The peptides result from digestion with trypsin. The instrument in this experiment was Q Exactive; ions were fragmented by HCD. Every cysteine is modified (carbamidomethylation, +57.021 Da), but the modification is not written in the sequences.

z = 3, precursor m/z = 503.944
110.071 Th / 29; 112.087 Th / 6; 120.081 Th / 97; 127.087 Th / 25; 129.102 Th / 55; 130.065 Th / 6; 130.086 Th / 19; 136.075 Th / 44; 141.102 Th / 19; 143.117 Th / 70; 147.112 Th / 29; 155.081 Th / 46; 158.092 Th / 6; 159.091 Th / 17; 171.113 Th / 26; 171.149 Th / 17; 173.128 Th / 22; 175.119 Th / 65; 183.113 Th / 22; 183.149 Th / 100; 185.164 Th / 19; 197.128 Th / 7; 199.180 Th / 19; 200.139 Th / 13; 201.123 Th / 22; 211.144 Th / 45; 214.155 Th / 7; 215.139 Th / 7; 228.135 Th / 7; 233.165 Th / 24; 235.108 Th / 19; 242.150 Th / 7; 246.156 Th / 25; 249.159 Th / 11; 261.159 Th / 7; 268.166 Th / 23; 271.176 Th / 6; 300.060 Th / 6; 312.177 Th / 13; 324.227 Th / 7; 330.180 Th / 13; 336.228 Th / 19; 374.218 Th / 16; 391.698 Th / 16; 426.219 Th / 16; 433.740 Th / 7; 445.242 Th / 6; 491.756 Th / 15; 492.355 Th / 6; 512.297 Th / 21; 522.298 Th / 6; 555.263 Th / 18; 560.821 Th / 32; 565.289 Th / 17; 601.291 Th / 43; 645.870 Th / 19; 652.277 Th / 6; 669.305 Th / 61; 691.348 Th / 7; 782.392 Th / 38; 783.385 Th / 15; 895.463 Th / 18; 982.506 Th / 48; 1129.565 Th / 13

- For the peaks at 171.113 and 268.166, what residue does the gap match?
  The gap comes to 97.053. The residue that fits is proline (P), residue mass 97.053.

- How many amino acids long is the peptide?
  13 amino acid residues.

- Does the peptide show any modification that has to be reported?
  No modification to report.

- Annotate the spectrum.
  120.081	immonium F
143.117	a2
175.119	y1
669.305	y5
982.506	y8
782.392	y6
110.071	immonium H
171.113	b2
268.166	b3
555.263	y4
565.289	y9^2+
391.698	y6^2+
426.219	y3
491.756	y8^2+
1129.565	y9
312.177	y2
158.092	y1-NH3
112.087	immonium R-NH3
652.277	y5-NH3
445.242	PLFS internal

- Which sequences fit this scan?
  LGPLFSLLNENHR (firm, 99%)

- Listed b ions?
  b2 and b3.

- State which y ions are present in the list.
  y1, y2, y3, y4, y5, y6, y8 and y9.

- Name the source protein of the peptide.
  26S proteasome non-ATPase regulatory subunit 5 (PSMD5, Q16401), residues 46 to 58.